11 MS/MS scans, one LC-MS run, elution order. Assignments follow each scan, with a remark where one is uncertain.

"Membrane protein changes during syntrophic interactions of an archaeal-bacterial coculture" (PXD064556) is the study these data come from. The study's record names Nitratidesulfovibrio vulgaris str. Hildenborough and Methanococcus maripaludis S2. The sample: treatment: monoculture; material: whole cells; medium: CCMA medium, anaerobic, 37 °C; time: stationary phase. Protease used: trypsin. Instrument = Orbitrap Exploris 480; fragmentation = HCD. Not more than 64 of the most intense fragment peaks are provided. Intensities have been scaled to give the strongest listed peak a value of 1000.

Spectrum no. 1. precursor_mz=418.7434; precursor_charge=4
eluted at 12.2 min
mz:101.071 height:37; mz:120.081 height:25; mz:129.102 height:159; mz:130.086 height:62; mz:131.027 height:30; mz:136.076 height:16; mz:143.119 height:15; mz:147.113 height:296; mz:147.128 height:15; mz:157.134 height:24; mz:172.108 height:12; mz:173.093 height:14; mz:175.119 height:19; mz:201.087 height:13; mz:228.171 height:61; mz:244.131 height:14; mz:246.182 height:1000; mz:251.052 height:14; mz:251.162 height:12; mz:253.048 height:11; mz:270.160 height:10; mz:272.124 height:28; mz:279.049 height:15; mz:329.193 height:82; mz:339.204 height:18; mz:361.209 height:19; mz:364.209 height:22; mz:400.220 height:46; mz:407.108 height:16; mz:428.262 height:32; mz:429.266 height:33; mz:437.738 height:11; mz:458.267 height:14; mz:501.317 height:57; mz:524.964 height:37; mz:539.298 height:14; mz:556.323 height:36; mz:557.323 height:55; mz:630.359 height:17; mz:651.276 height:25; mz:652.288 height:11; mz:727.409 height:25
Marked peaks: 147.113 (y1), 501.317 (y4), 251.162 (y4^2), 630.359 (y5), 727.409 (y6), 364.209 (y6^2), 437.738 (y7^2), 458.267 (y11^3), 524.964 (y13^3), 129.102 (y1-18), 130.086 (y1-17), 143.119 (a2), 120.081 (imm F)
Candidate: VAEIKEKFPEPTRK
Conf.: 0.99

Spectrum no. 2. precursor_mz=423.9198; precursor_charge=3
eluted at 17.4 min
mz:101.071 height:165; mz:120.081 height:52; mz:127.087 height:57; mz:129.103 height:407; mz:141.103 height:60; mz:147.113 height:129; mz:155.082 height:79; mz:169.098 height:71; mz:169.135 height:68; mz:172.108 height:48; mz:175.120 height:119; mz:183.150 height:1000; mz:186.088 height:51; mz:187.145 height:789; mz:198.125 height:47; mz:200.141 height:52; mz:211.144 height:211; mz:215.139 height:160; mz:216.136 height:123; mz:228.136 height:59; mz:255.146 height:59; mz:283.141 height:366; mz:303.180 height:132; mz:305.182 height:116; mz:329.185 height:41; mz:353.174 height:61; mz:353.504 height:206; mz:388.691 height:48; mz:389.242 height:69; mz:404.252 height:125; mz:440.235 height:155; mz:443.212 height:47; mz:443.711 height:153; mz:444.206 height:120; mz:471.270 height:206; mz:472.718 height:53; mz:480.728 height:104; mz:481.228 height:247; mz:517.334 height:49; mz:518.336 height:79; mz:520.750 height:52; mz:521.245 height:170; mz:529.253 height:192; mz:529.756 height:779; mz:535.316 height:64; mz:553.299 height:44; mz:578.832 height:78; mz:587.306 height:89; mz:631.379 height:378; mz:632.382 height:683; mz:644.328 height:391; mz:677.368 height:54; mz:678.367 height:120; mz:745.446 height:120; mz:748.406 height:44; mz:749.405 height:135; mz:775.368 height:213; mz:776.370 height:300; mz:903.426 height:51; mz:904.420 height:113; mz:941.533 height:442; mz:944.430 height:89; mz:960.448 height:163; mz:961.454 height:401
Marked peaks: 147.113 (y1), 389.242 (y3), 941.533 (y8), 471.270 (y8^2), 535.316 (y9^2), 578.832 (y10^2), 129.103 (y1-18)
Candidate: ISKPVNEILEK
Conf.: 0.90
Probably co-isolated: TLNIVGTK, charge 2, m/z 423.26; its peaks: 215.139 (b2), 305.182 (y3), 329.185 (b3), 404.252 (y4), 517.334 (y5), 631.379 (y6)

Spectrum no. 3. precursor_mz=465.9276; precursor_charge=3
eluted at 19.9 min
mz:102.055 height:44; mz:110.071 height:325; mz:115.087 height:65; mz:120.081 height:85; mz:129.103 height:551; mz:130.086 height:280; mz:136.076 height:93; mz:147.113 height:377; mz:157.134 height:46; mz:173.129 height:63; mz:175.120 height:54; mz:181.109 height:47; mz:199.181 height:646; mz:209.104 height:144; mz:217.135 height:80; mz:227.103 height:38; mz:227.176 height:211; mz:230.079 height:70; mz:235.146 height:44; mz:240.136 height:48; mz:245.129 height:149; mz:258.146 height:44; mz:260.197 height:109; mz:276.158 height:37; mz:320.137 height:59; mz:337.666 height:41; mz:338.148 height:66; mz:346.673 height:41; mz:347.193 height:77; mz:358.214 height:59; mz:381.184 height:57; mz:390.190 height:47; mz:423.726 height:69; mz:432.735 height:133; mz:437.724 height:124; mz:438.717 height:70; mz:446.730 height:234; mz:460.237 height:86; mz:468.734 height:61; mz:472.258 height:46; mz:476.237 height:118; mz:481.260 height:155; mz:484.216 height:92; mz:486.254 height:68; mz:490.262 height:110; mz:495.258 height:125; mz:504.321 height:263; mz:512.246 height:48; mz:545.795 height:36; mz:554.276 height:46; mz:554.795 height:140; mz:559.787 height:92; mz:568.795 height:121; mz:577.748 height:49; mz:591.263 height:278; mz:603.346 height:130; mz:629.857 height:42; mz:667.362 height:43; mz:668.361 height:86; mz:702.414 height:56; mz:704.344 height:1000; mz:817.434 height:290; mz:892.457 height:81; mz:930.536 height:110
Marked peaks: 147.113 (y1), 260.197 (y2), 504.321 (y4), 930.536 (y8), 629.857 (y11^2), 209.104 (b2), 338.148 (b3), 346.673 (b6^2), 390.190 (b7^2), 892.457 (b8), 446.730 (b8^2), 495.258 (b9^2), 568.795 (b10^2), 129.103 (y1-18), 130.086 (y1-17), 320.137 (b3-18), 337.666 (b6-18^2), 381.184 (b7-18^2), 437.724 (b8-18^2), 486.254 (b9-18^2), 559.787 (b10-18^2), 181.109 (a2), 358.214 (int. IPF), 102.055 (imm E), 110.071 (imm H), 120.081 (imm F)
Candidate: HAEKPESIPFIK
Conf.: 0.99

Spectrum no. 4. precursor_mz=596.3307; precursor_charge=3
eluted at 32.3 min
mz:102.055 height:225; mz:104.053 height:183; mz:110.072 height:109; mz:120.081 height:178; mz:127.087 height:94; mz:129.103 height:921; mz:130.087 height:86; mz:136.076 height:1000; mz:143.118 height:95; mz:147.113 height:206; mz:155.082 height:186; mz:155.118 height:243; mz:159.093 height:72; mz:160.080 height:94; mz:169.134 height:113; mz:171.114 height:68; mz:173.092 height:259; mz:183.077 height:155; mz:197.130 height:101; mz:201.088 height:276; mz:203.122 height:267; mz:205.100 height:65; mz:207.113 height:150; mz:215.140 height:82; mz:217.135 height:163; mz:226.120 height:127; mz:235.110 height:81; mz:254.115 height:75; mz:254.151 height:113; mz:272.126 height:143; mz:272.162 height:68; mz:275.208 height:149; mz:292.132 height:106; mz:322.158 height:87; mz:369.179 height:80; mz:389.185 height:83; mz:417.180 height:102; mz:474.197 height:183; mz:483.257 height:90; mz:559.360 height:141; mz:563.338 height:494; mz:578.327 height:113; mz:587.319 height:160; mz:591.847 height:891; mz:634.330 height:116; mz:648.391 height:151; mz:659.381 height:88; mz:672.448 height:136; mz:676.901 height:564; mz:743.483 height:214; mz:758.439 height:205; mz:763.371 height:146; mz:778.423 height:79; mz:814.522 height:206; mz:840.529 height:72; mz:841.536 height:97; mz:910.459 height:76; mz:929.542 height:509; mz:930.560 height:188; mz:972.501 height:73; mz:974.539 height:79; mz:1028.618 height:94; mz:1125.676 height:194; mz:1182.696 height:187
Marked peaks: 147.113 (y1), 275.208 (y2), 559.360 (y5), 672.448 (y6), 743.483 (y7), 814.522 (y8), 929.542 (y9), 1028.618 (y10), 1125.676 (y11), 563.338 (y11^2), 1182.696 (y12), 591.847 (y12^2), 648.391 (y13^2), 676.901 (y14^2), 758.439 (y15^2), 201.088 (b2), 272.126 (b3), 129.103 (y1-18), 130.087 (y1-17), 183.077 (b2-18), 254.115 (b3-18), 417.180 (b4-18), 474.197 (b5-18), 102.055 (a1), 173.092 (a2), 127.087 (int. GP-28), 143.118 (int. GL-28), 155.082 (int. GP), 169.134 (int. PV-28), 171.114 (int. GL), 197.130 (int. PV), 207.113 (int. AY-28), 235.110 (int. AY), 254.151 (int. GPV), 292.132 (int. AYG), 369.179 (int. GPVD), 136.076 (imm Y)
Candidate: EAAYGLGPVDAAINAVKK
Conf.: 0.99

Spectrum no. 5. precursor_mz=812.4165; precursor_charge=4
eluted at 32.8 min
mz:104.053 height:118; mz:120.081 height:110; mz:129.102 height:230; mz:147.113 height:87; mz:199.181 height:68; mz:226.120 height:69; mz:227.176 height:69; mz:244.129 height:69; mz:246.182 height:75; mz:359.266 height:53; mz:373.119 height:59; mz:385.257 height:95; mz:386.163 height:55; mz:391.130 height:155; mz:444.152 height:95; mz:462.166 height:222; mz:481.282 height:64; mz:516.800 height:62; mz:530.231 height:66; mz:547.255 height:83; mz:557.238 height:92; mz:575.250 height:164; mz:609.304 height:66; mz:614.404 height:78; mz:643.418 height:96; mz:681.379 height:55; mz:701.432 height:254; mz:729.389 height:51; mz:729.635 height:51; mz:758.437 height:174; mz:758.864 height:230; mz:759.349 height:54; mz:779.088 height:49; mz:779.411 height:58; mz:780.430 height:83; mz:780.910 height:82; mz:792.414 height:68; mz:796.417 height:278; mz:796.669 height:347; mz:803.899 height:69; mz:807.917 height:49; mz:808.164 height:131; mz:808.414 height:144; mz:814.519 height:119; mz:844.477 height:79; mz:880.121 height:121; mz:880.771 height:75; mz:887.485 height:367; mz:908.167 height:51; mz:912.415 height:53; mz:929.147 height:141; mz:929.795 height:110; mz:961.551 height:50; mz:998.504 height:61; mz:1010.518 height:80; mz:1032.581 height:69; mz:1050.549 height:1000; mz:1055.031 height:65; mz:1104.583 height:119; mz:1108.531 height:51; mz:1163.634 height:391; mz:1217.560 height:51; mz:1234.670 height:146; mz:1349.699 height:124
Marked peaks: 385.257 (y3), 614.404 (y5), 701.432 (y6), 814.519 (y7), 961.551 (y8), 481.282 (y8^2), 1032.581 (y9), 516.800 (y9^2), 780.430 (y14^2), 844.477 (y15^2), 779.088 (y20^3), 880.121 (y23^3), 929.147 (y24^3), 609.304 (b5), 912.415 (b8), 796.417 (prec-64^4), 807.917 (prec-18^4), 808.164 (prec-17^4), 104.053 (imm M), 120.081 (imm F), 796.669 (prec-64^4+i), 808.414 (prec-17^4+i)
Candidate: FADKFTSDFEENKKAVEEVAM(+15.99)ISTKPLR
Conf.: 0.90

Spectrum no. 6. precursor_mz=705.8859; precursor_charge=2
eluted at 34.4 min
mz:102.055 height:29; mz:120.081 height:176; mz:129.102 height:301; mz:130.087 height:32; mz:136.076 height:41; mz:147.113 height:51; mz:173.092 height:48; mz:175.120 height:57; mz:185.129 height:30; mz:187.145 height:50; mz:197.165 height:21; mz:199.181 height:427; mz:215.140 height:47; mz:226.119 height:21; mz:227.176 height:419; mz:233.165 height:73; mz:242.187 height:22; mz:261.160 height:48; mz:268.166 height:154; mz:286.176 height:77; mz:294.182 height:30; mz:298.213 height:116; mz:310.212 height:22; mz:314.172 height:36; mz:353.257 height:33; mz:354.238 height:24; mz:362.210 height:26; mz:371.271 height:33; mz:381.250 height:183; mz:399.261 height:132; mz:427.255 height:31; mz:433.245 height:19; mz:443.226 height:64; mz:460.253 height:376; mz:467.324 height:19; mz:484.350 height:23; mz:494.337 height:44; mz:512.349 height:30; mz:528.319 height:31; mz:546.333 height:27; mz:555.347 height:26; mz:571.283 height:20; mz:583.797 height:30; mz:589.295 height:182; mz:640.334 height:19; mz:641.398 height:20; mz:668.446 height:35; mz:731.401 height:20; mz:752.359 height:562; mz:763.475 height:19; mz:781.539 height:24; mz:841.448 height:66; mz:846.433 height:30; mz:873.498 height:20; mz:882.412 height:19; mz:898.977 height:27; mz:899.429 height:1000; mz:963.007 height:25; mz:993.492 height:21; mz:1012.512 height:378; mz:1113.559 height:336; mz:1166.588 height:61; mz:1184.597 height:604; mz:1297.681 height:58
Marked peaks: 175.120 (y1), 460.253 (y4), 589.295 (y5), 752.359 (y6), 899.429 (y7), 1012.512 (y8), 1113.559 (y9), 1184.597 (y10), 1297.681 (y11), 227.176 (b2), 298.213 (b3), 399.261 (b4), 512.349 (b5), 443.226 (y4-17), 571.283 (y5-18), 1166.588 (y10-18), 583.797 (y10-18^2), 640.334 (y11-18^2), 381.250 (b4-18), 494.337 (b5-18), 641.398 (b6-18), 199.181 (a2), 484.350 (a5), 173.092 (int. AT), 185.129 (int. LA), 187.145 (int. TL-28), 215.140 (int. TL), 233.165 (int. LF-28), 261.160 (int. LF), 268.166 (int. LAT-18), 286.176 (int. LAT), 362.210 (int. TLF), 433.245 (int. ATLF), 102.055 (imm E), 120.081 (imm F), 136.076 (imm Y)
Candidate: ILATLFYEPSTR
Conf.: 0.99

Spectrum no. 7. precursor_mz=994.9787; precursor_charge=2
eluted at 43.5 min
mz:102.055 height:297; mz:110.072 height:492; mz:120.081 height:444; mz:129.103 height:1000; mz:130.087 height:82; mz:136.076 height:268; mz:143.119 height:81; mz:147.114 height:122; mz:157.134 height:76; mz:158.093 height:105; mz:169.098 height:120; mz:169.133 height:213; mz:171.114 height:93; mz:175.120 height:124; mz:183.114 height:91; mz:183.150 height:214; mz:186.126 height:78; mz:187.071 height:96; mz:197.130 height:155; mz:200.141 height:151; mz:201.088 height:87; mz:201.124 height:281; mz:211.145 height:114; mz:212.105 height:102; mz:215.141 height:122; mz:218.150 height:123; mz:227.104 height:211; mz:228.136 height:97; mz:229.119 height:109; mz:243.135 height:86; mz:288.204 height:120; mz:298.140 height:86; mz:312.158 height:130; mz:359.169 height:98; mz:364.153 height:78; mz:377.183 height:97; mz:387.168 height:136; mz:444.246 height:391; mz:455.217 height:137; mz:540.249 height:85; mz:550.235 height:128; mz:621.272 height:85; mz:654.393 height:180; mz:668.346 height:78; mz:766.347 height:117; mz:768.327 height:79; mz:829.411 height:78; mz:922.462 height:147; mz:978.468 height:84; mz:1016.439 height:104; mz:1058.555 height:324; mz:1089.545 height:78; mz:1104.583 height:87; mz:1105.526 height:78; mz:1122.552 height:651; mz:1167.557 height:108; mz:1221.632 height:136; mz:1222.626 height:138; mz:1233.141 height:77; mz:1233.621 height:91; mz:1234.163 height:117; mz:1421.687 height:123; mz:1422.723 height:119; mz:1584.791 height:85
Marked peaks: 147.114 (y1), 668.346 (y5), 1122.552 (y9), 1221.632 (y10), 1421.687 (y12), 1584.791 (y13), 201.088 (b2), 768.327 (b7), 129.103 (y1-18), 130.087 (y1-17), 1058.555 (y9-64), 1105.526 (y9-17), 387.168 (b4-18), 550.235 (b5-18), 621.272 (b6-18), 102.055 (a1), 364.153 (int. YAE), 455.217 (int. EVPE), 120.081 (imm F), 136.076 (imm Y), 1222.626 (y10+i)
Candidate: EAGFYAEVPEDLFNLM(+15.99)K
Conf.: 0.90
Probably co-isolated: NMPMIMAAHGIPYVATASISYPEDFMK, charge 3, m/z 995.82; its peaks: 540.249 (y4), 766.347 (y6), 1016.439 (y8), 1167.557 (b11)

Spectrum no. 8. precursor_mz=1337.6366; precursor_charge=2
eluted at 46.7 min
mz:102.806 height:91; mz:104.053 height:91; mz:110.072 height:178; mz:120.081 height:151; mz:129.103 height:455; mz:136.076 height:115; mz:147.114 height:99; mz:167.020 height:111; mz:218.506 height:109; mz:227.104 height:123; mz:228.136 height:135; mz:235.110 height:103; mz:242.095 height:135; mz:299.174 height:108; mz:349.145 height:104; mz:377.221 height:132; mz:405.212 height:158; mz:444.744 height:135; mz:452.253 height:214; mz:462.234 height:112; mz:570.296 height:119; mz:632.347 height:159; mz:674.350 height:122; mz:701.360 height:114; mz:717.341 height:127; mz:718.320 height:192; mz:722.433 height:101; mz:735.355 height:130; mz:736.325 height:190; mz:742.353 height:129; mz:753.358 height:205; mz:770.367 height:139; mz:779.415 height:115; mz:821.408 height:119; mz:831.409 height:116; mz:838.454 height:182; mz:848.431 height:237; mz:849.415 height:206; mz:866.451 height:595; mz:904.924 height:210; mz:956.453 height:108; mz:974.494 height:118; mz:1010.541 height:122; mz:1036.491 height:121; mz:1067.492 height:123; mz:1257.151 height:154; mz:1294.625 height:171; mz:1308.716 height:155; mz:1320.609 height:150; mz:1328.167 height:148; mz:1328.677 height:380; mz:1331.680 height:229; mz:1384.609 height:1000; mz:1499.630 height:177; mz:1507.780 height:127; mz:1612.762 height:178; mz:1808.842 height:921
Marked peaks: 147.114 (y1), 742.353 (y6), 1384.609 (y12), 1499.630 (y13), 1808.842 (y16), 904.924 (y16^2), 235.110 (b2), 405.212 (b4), 753.358 (b7), 866.451 (b8), 129.103 (y1-18), 735.355 (b7-18), 736.325 (b7-17), 848.431 (b8-18), 849.415 (b8-17), 377.221 (a4), 228.136 (int. NI), 462.234 (int. LFSN), 104.053 (imm M), 120.081 (imm F), 136.076 (imm Y)
Candidate: SFGLFSNIPVLDPSNSQEAYEMTK
Conf.: 0.90

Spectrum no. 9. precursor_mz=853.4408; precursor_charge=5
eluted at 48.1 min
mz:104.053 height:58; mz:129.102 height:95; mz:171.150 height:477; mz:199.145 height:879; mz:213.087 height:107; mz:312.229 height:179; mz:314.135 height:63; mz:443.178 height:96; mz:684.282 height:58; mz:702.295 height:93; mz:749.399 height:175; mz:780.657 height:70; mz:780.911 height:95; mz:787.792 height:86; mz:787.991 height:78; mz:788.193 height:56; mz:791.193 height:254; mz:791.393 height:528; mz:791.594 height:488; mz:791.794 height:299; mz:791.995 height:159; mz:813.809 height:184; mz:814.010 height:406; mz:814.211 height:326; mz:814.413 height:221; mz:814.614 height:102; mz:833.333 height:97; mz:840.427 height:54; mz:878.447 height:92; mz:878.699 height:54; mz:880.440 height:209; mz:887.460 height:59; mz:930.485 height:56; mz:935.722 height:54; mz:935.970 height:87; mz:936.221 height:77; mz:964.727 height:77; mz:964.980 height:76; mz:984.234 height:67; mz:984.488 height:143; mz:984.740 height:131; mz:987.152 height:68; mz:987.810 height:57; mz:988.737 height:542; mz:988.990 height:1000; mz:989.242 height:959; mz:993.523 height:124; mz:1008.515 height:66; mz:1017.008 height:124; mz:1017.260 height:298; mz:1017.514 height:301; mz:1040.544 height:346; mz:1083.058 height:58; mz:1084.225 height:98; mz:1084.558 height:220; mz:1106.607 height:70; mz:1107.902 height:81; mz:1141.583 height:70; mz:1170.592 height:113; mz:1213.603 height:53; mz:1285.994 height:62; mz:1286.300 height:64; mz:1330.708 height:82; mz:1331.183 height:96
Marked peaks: 749.399 (y6), 880.440 (y7), 993.523 (y8), 1106.607 (y9), 840.427 (y14^2), 1083.058 (y18^2), 887.460 (y23^3), 1040.544 (y27^3), 1084.225 (y28^3), 1107.902 (y29^3), 1141.583 (y30^3), 1170.592 (y31^3), 1213.603 (y32^3), 791.193 (y35^5), 813.809 (y36^5), 199.145 (b2), 312.229 (b3), 129.102 (y1-18), 171.150 (a2), 314.135 (int. PDT), 443.178 (int. PDTE), 104.053 (imm M), 791.393 (y35^5+i), 791.594 (y35^5+2i), 791.794 (y35^5+3i), 814.010 (y36^5+i), 814.211 (y36^5+2i), 814.413 (y36^5+3i), 1084.558 (y28^3+i)
Candidate: VVLPDTESTAMPSFKGPLEVEVEKTDEEVLLMSDLMRK
Conf.: 0.90

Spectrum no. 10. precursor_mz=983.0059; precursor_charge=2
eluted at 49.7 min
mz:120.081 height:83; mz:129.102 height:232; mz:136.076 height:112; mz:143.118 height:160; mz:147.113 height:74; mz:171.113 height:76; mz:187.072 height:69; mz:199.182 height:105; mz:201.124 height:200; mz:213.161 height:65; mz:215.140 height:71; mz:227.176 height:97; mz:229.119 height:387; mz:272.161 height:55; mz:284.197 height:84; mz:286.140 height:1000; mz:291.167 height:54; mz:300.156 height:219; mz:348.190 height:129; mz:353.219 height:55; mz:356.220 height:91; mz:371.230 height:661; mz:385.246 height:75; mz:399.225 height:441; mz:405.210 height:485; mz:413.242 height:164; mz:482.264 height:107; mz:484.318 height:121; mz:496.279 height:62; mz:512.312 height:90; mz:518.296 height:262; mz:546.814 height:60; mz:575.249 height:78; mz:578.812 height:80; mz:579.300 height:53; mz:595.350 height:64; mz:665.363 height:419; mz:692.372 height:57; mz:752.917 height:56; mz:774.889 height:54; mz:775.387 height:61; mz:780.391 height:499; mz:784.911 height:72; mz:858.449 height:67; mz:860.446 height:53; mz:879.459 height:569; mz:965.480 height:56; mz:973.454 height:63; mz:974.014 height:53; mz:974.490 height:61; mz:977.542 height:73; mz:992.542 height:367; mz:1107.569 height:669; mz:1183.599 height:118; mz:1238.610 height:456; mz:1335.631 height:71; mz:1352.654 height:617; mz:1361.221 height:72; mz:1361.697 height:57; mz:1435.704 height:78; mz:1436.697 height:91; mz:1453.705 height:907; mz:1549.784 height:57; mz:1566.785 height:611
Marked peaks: 147.113 (y1), 291.167 (y3), 348.190 (y4), 405.210 (y5), 518.296 (y6), 665.363 (y7), 780.391 (y8), 879.459 (y9), 992.542 (y10), 1107.569 (y11), 1238.610 (y12), 1352.654 (y13), 1453.705 (y14), 1566.785 (y15), 229.119 (b2), 286.140 (b3), 399.225 (b4), 512.312 (b5), 858.449 (b8), 129.102 (y1-18), 1335.631 (y13-17), 1435.704 (y14-18), 774.889 (y15-18^2), 775.387 (y15-17^2), 595.350 (b6-18), 201.124 (a2), 371.230 (a4), 484.318 (a5), 974.490 (prec-17^2), 143.118 (int. GI-28), 171.113 (int. GI), 187.072 (int. EG), 199.182 (int. IL-28), 213.161 (int. IV), 215.140 (int. LT), 227.176 (int. IL), 284.197 (int. GIL), 300.156 (int. EGI), 385.246 (int. GILT), 413.242 (int. EGIL), 120.081 (imm F), 1436.697 (y14-18+i)
Candidate: VEGILTNMDIVDFLGGGSK
Conf.: 0.99

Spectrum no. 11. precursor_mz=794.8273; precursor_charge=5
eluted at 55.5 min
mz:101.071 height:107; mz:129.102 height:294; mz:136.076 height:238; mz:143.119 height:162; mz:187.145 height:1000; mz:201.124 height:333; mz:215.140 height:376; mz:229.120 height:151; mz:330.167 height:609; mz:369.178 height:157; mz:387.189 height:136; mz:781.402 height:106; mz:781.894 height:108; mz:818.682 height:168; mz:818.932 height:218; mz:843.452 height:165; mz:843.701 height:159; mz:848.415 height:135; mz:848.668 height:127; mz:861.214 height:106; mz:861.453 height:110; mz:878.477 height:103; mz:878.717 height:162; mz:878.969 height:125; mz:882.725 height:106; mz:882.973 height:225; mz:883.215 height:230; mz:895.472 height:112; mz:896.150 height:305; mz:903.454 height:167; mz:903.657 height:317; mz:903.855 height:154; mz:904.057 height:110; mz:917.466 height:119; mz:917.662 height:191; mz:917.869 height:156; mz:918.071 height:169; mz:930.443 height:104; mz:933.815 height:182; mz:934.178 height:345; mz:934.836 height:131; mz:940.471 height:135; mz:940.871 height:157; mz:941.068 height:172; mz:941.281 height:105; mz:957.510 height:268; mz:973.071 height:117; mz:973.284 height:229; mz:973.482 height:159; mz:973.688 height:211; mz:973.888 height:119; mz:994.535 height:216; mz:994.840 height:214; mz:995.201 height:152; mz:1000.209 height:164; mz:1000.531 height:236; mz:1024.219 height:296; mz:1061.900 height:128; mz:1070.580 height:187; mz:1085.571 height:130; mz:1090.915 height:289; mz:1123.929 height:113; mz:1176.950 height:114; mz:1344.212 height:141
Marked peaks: 781.402 (y15^2), 896.150 (y25^3), 957.510 (y27^3), 1000.209 (y28^3), 1061.900 (y30^3), 1090.915 (y31^3), 215.140 (b2), 330.167 (b3), 1123.929 (b32^3), 129.102 (y1-18), 187.145 (a2), 387.189 (int. DISA), 101.071 (imm Q)
Candidate: TLDISAVSNAQAIADEVEKILKVSEDDDTAVKIINGGK
Conf.: 0.60